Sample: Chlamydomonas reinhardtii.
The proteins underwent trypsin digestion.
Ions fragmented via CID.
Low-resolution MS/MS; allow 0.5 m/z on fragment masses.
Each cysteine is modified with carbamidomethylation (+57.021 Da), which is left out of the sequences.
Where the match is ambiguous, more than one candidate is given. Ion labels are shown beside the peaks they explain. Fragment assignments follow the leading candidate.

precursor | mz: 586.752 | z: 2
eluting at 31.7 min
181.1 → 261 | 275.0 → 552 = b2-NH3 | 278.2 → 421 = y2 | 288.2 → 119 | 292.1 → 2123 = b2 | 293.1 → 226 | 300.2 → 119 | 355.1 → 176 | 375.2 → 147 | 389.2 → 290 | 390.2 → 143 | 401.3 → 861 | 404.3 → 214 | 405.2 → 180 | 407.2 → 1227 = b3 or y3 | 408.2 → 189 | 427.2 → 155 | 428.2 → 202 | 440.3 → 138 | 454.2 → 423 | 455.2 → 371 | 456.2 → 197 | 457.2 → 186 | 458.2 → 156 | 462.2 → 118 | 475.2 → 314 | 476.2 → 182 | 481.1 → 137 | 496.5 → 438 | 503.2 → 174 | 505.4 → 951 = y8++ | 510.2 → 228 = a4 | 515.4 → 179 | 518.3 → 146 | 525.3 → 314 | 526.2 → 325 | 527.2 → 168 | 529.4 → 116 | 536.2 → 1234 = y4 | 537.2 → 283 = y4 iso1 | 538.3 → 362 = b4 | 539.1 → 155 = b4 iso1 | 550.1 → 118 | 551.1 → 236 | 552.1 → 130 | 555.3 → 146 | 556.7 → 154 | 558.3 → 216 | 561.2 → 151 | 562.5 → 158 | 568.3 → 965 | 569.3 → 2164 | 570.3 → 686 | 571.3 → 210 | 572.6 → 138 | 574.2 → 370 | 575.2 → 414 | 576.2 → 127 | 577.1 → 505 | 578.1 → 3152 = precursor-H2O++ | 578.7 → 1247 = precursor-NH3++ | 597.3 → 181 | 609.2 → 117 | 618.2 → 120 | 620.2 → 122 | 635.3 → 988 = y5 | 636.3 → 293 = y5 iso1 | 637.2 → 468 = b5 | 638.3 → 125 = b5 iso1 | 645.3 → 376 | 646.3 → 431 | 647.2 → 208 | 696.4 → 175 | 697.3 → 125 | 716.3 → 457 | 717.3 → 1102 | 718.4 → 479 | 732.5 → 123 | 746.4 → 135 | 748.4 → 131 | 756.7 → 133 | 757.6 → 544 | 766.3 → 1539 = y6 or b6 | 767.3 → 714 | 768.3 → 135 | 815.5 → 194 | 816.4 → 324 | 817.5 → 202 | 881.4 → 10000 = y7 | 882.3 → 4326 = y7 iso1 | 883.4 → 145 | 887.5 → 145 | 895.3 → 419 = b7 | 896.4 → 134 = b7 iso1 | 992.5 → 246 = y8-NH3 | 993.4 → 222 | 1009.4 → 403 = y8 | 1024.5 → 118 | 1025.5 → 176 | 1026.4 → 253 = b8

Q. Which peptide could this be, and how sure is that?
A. YQDMVEEMK
Est. probability: 99%

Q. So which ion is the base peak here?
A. The peak at m/z 881.4 is the ion y7, which here means the last 7 residues (DMVEEMK), charge 1+.

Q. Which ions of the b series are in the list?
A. b2, b4, b5, b7 and b8.